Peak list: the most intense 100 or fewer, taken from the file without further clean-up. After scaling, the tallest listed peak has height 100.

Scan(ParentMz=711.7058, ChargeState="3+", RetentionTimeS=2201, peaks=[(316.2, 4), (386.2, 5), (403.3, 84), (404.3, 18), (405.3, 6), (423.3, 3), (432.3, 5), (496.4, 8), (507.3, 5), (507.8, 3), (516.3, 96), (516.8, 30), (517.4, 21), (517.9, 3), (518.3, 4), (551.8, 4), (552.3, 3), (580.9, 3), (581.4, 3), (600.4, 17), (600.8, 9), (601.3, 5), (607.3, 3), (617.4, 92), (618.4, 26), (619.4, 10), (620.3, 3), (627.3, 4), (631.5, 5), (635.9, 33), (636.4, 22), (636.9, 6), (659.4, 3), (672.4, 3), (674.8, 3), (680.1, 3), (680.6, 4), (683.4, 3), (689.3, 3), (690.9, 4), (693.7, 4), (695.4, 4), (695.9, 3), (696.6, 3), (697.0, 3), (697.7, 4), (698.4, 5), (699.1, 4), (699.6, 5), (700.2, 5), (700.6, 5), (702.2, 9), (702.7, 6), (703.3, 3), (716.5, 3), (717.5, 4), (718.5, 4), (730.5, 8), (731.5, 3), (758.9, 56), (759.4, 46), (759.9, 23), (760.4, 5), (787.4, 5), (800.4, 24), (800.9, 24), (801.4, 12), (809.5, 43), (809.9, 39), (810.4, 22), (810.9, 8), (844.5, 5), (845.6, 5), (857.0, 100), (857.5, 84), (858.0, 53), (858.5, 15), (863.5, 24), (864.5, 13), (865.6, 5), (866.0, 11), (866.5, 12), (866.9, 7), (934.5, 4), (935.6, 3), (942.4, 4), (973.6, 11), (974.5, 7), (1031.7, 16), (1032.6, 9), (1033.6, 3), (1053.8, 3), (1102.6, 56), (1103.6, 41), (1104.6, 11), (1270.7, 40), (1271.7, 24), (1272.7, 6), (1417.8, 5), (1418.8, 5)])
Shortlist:
1. IPATIYAGGEEPAFVTLPMR	confident, 99%
Mods: none; Theoretical neutral mass: 2132.0976 Da; Error: -1.0 ppm; Bonds covered: 13 of 19; Organism: Bifidobacterium longum; Order taken from the database: I1-I5, P18-R20
Fragment matches:
403.3 → y3
516.3 → y4
617.4 → y5
716.5 → y6
863.5 → y7
432.3 → y7^2+
934.5 → y8
1031.7 → y9
580.9 → y10^2+
702.2 → y13^2+
496.4 → b5
659.4 → b6
730.5 → b7
787.4 → b8
844.5 → b9
973.6 → b10
1102.6 → b11
551.8 → b11^2+
1270.7 → b13
635.9 → b13^2+
1417.8 → b14
758.9 → b15^2+
809.5 → b16^2+
866.0 → b17^2+
386.2 → y3-17
698.4 → y6-18
800.4 → b16-18^2+
857.0 → b17-18^2+
600.4 → b12^2+ or y5-17
404.3 → y3 13C
618.4 → y5 13C
731.5 → b7 13C
864.5 → y7 13C
974.5 → b10 13C
1032.6 → y9 13C
1103.6 → b11 13C
1271.7 → b13 13C
1418.8 → b14 13C

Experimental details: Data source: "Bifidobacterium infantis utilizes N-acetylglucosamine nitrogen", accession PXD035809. The study's record names Bifidobacterium longum subsp. infantis and Bifidobacterium longum subsp. infantis ATCC 15697 = JCM 1222 = DSM 20088. The study tests whether Bifidobacterium longum subsp. infantis can use the nitrogen in N-acetylglucosamine (NAG), an amino sugar residue of human milk oligosaccharides, as a nitrogen source. The type strain was grown in modified MRS with complex nitrogen, L-cysteine only, or L-cysteine plus NAG, in triplicate. Some cultures carried 15N-labeled NAG or 15N-labeled L-cysteine so that incorporation into the proteome could be tracked and compared. Mid-exponential cell pellets, PBS-washed, lysed in SDS and sonicated; S-Trap reduction, alkylation and trypsin digestion; ZipTip C18 cleanup; Easy-nLC 1000 nanoLC on Orbitrap Fusion, label-free, PEAKS search with 15N as a variable modification. Sample conditions: strain: ATCC 15697 (UMA 272); material: cells; medium: modified MRS with L-cysteine 0.03% only; time: mid-exponential phase. The enzyme used for digestion was trypsin. Spectra from Orbitrap Fusion. Low-resolution MS/MS; allow 0.5 m/z on fragment masses.